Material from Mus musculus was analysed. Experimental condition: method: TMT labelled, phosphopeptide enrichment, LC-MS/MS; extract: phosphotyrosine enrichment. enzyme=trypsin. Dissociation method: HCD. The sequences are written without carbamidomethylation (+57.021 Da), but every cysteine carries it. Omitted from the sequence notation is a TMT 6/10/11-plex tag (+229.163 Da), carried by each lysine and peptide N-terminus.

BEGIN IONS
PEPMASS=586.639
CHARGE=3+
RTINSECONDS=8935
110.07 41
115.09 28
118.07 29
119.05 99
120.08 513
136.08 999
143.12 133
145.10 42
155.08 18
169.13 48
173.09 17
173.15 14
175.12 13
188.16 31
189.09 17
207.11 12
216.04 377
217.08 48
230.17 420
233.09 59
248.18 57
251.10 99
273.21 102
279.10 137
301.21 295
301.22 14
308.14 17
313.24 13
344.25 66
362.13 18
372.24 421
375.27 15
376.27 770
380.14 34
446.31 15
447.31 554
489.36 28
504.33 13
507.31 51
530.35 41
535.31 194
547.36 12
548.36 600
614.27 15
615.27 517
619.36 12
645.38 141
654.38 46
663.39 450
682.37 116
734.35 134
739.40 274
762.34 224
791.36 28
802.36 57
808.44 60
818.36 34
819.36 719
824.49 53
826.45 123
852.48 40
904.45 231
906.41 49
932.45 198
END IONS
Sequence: AAY(+79.97)FGIYDTAK
P(correct): 99%
Share of listed intensity explained: 84%
Bonds covered: 10 of 10
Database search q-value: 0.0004
Organism: Mus musculus
Order not fixed by the main ion series: none
Interpreted peaks: {"120.08": "F immonium", "136.08": "Y immonium", "145.10": "int. TA-28", "155.08": "int. TA-18", "173.09": "int. TA", "189.09": "int. DT-28", "216.04": "Y(ph) immonium", "217.08": "int. DT", "230.17": "intact tag", "251.10": "int. YD-28", "273.21": "a1", "279.10": "int. YD", "301.21": "b1", "344.25": "a2", "362.13": "int. YDT-18", "372.24": "b2", "376.27": "y1", "380.14": "int. YDT", "447.31": "y2", "530.35": "y3-18", "548.36": "y3", "615.27": "b3", "645.38": "y4-18", "663.39": "y4", "734.35": "a4", "762.34": "b4", "791.36": "a5", "808.44": "y5-18", "819.36": "b5", "826.45": "y5", "904.45": "a6", "932.45": "b6"}